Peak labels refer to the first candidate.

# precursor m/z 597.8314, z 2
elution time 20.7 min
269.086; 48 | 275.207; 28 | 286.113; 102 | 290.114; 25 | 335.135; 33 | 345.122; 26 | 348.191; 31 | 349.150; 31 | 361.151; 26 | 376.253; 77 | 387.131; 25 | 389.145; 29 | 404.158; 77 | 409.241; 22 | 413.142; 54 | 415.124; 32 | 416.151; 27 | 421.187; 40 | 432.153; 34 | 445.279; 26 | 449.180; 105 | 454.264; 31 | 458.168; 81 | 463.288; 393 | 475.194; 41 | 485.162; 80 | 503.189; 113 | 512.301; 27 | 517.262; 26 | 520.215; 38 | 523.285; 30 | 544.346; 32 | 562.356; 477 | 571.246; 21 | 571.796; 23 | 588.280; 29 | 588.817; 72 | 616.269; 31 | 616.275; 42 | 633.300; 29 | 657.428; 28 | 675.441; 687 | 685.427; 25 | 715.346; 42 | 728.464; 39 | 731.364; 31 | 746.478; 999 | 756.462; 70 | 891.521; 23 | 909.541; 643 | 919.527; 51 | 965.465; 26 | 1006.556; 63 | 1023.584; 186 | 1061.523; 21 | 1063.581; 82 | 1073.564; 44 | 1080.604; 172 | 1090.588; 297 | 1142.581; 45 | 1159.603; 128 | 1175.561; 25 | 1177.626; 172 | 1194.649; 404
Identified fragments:
- 746.478: y7
- 675.441: y6
- 909.541: y8
- 562.356: y5
- 1194.649: precursor
- 463.288: y4
- 1023.584: y9
- 1080.604: y10
- 503.189: b5-NH3
- 449.180: b4
- 286.113: b3
- 1063.581: y10-NH3
- 376.253: y3
- 588.817: precursor-H2O(2+)
- 1006.556: y9-NH3
- 269.086: b3-NH3
- 616.275: b6-NH3
- 715.346: b7-NH3
- 728.464: y7-H2O
- 520.215: b5
- 432.153: b4-NH3
- 335.135: int GNY
- 544.346: y5-H2O
- 348.191: int YAL
- 349.150: int NYA
- 633.300: b6
- 657.428: y6-H2O
- 275.207: y2
- 512.301: y9(2+)
- 445.279: y4-H2O
Best match: NGNYALVSTKK
ID confidence: very strong, 99%
Competing matches: none
PTMs: none; Precursor mass error: +6.5 ppm; Bond coverage: 9 of 10; Taxon: Chryseobacterium nematophagum; Stretches of unproven order: none

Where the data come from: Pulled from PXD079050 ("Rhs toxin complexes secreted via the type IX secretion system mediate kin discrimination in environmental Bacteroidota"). The origin of the sample is Chryseobacterium nematophagum. Recorded for this sample: material: culture supernatant (secreted proteins); time: overnight culture; extract: TCA precipitation. Digested with trypsin. MS/MS acquired on timsTOF HT.